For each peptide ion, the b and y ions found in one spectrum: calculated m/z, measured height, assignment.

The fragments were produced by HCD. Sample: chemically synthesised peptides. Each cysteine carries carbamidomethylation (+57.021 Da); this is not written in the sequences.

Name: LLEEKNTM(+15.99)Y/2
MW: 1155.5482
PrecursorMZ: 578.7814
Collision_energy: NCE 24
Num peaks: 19
182.081 10 y(1)
227.175 45 b(2)
329.117 5 y(2)
356.218 7 b(3)
414.727 4 b(7)^2
430.164 1 y(3)
465.697 4 y(7)^2
485.261 3 b(4)
488.244 15 b(8)^2
522.239 9 y(8)^2
544.207 2 y(4)
613.356 1 b(5)
672.302 9 y(5)
727.398 3 b(6)
801.345 23 y(6)
828.446 6 b(7)
930.387 100 y(7)
975.482 11 b(8)
1043.471 15 y(8)

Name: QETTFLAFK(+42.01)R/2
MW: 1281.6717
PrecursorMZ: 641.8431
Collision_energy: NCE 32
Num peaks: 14
175.119 14 y(1)
258.108 22 b(2)
345.224 12 y(2)
359.156 7 b(3)
412.245 1 y(6)^2
460.204 2 b(4)
492.293 40 y(3)
563.330 100 y(4)
607.272 1 b(5)
676.414 95 y(5)
823.482 63 y(6)
924.530 39 y(7)
1025.578 74 y(8)
1154.620 8 y(9)

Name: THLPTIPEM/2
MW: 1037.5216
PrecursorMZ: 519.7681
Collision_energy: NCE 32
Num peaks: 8
150.058 36 y(1)
239.114 45 b(2)
279.101 9 y(2)
352.198 100 b(3)
376.154 90 y(3)
550.298 27 b(5)
663.382 38 b(6)
889.478 6 b(8)

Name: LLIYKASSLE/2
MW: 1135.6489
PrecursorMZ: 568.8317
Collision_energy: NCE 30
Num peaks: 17
148.060 44 y(1)
227.175 90 b(2)
261.145 9 y(2)
340.259 8 b(3)
348.177 2 y(3)
435.209 1 y(4)
455.748 6 y(8)^2
503.323 1 b(4)
506.246 3 y(5)
634.341 25 y(6)
702.455 2 b(6)
789.487 2 b(7)
797.404 66 y(7)
876.519 10 b(8)
910.488 100 y(8)
989.603 5 b(9)
1023.572 12 y(9)

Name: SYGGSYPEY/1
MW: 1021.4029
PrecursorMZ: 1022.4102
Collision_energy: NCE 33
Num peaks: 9
182.081 2 y(1)
251.103 9 b(2)
308.124 3 b(3)
311.124 8 y(2)
365.146 7 b(4)
408.177 100 y(3)
452.178 6 b(5)
571.240 13 y(4)
615.241 2 b(6)

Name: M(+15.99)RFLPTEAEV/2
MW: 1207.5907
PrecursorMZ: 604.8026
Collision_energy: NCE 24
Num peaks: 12
118.086 8 y(1)
247.129 20 y(2)
318.166 11 y(3)
446.223 61 b(7)^2
481.742 95 b(8)^2
546.263 63 b(9)^2
564.296 84 b(4)
645.309 32 y(6)
762.397 23 b(6)
891.439 68 b(7)
962.476 100 b(8)
1091.519 37 b(9)

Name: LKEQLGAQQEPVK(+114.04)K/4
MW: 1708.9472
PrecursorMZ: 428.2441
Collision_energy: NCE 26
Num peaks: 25
147.113 4 y(1)
242.186 6 b(2)
293.190 25 y(4)^2
306.689 2 b(5)^2
335.200 1 b(6)^2
370.719 8 b(7)^2
371.229 5 b(3)
389.251 18 y(2)
421.740 1 y(6)^2
434.748 16 b(8)^2
485.769 2 y(7)^2
488.319 7 y(3)
490.263 5 y(12)^3
498.777 8 b(9)^2
499.287 16 b(4)
521.288 3 y(8)^2
549.799 5 y(9)^2
563.299 2 b(10)^2
585.372 100 y(4)
612.372 8 b(5)
669.393 6 b(6)
714.414 6 y(5)
740.430 10 b(7)
842.473 3 y(6)
868.489 7 b(8)